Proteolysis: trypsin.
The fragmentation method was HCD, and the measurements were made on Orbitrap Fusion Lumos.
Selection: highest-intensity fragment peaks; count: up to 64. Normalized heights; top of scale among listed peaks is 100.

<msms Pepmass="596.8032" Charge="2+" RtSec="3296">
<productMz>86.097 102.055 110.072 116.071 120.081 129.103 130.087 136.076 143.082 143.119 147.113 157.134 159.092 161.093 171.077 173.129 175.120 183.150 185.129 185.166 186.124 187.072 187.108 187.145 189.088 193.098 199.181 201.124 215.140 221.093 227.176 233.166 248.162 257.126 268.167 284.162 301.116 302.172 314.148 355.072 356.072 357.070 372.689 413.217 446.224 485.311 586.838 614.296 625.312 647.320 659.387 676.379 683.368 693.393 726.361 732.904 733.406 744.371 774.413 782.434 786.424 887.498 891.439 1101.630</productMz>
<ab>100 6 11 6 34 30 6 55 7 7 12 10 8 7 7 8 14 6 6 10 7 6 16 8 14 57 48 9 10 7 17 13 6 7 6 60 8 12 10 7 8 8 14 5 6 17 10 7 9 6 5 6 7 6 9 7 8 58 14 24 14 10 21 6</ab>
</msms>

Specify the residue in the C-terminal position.
Threonine [T].

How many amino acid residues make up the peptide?
Length: 11 residues.

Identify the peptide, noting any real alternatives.
STIFPSFVGHT
Confidence in the match: almost certain

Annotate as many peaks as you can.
{"86.097": "imm. L/I", "102.055": "y1-H2O", "110.072": "imm. H", "120.081": "imm. F", "161.093": "a2", "171.077": "b2-H2O", "187.145": "TI-CO internal", "189.088": "b2", "215.140": "TI internal", "257.126": "y2", "284.162": "b3-H2O", "302.172": "b3", "314.148": "y3", "372.689": "y7++", "413.217": "y4", "446.224": "y8++", "625.312": "PSFVGH internal", "647.320": "y6", "726.361": "y7-H2O", "744.371": "y7", "891.439": "y8"}